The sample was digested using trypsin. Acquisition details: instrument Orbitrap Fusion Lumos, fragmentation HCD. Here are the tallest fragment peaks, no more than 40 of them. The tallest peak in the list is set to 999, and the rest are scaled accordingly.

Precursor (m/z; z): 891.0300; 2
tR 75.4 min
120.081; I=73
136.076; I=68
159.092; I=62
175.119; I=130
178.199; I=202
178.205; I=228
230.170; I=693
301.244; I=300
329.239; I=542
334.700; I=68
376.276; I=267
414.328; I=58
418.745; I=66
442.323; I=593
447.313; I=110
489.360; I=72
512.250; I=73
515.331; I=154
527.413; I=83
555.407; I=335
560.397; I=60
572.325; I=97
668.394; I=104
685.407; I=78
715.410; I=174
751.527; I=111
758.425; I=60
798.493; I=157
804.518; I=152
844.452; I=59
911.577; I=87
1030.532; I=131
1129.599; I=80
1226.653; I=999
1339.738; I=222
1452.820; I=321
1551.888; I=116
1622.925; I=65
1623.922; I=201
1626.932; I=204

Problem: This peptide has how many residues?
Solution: 14 residues in total.

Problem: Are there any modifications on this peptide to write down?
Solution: Yes, list a TMT 6/10/11-plex tag on the N-terminus.

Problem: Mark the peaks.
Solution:
m/z 175.119: y1 +R
m/z 515.331: y5
m/z 715.410: y7 +AE
m/z 844.452: y8 +E
m/z 1030.532: y9 +W
m/z 1129.599: y10 +V
m/z 1226.653: y11 +P
m/z 1339.738: y12 +L
m/z 1452.820: y13 +L
m/z 329.239: b1 +[TMT6plex]-V
m/z 442.323: b2 +L
m/z 555.407: b3 +L
m/z 751.527: b5 +PV
m/z 301.244: a1
m/z 414.328: a2
m/z 527.413: a3
m/z 512.250: int(PVWE)
m/z 159.092: immonium W
m/z 230.170: cleaved tag

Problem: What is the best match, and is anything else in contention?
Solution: [TMT6plex]-VLLPVWEAEGLGLR - confident

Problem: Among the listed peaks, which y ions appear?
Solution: y1, y5, y7, y8, y9, y10, y11, y12 and y13.

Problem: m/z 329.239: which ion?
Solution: The peak at m/z 329.239 comes from b1, that is, the first residue (V), charge 1+.